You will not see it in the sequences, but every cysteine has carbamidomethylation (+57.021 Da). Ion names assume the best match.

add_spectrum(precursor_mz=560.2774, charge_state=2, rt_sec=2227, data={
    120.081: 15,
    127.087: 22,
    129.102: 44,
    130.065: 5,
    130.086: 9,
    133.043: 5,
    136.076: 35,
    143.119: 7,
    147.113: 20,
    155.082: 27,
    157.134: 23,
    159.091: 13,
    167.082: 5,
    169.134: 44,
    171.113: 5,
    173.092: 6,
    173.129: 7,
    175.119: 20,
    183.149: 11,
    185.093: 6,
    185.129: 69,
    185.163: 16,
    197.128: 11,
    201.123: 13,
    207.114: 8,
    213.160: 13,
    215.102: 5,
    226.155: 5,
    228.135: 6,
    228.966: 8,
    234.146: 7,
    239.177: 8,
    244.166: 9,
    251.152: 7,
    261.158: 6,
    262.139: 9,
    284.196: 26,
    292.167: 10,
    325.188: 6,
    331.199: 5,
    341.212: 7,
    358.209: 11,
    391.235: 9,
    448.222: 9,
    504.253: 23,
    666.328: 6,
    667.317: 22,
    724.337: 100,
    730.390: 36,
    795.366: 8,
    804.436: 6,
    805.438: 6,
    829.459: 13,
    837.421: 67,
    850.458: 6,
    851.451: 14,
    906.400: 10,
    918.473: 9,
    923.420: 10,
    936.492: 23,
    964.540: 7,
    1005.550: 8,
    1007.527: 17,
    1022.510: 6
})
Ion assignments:
mz,ion
120.08,imm F
129.10,y1-18
130.09,y1-17
147.11,y1
159.09,imm W
169.13,a2
197.13,b2
262.14,y2
325.19,b3
448.22,y3
666.33,y5
795.37,y6
906.40,y7-17
923.42,y7
1022.51,y8
Proposed peptide: PVQEAFWDK, 95%
PTMs: none
Molecular formula: C53H74N12O15
Mass error: +0.5 ppm
Share of listed intensity explained: 22%
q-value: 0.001
Precursor neutral mass: 1118.540 Da

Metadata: Conditions of this sample: organism: Metallosphaera javensis; material: whole cells; treatment: none (host monoculture). enzyme=trypsin. MS/MS on Orbitrap Exploris 480, fragmentation by HCD.